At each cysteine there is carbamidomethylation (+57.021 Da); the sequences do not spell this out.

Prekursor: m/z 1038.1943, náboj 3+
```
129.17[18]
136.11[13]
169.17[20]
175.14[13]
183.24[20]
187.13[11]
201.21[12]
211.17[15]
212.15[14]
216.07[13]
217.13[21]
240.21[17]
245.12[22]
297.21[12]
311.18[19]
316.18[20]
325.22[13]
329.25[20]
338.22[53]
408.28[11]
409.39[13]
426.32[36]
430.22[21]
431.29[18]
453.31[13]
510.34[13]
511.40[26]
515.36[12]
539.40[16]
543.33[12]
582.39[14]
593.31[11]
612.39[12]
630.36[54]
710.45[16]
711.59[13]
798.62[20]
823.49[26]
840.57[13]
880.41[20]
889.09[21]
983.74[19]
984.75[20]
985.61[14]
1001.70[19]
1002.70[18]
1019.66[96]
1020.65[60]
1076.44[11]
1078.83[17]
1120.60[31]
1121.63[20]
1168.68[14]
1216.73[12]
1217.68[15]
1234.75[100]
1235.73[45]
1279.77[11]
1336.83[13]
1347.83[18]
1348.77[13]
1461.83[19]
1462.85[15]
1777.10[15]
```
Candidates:
1. ITNPLPAASSTDPAPFANINTPVLQEDYR (99%)
Modified residues: none
Theoretical neutral mass: 3111.5513 Da
Matched intensity: 60%
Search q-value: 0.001
Protein's organism: Homo sapiens
Observed mass: 3111.561 Da
Matched peaks: immonium Y at 136.11 | y1+ at 175.14 | a2+ at 187.13 | b3-H2O+ at 311.18 | b3+ at 329.25 | y2+ at 338.22 | b4-H2O+ at 408.28 | b4+ at 426.32 | y3+ at 453.31 | y8++ at 510.34 | a5+ at 511.40 | b5+ at 539.40 | y4+ at 582.39 | y5+ at 710.45 | y6+ at 823.49 | y14++ at 840.57 | y15++ at 889.09 | y8+ at 1019.66 | y8+ M+1 at 1020.65 | y9+ at 1120.60 | y9+ M+1 at 1121.63 | b12+ at 1168.68 | y10-H2O+ at 1216.73 | y10-NH3+ at 1217.68 | y10+ at 1234.75 | y10+ M+1 at 1235.73 | b14+ at 1336.83 | y11+ at 1347.83 | y11+ M+1 at 1348.77 | y12+ at 1461.83 | y12+ M+1 at 1462.85 | y15+ at 1777.10

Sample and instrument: The biological source of the sample is Homo sapiens. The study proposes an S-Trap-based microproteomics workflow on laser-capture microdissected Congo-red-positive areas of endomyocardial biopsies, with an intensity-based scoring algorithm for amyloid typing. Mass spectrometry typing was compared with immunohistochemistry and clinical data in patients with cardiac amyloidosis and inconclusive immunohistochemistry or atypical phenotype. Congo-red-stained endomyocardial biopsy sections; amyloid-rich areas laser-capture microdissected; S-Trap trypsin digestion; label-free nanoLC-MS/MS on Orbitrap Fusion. Experimental condition: material: endomyocardial biopsy, amyloid-rich microdissected area; clinical group: cardiac amyloidosis; extract: S-Trap tryptic digest. Peptides were produced with trypsin as the protease. Instrument: Orbitrap Fusion (fragmentation by HCD). Expect fragment mass errors of up to 0.5 m/z.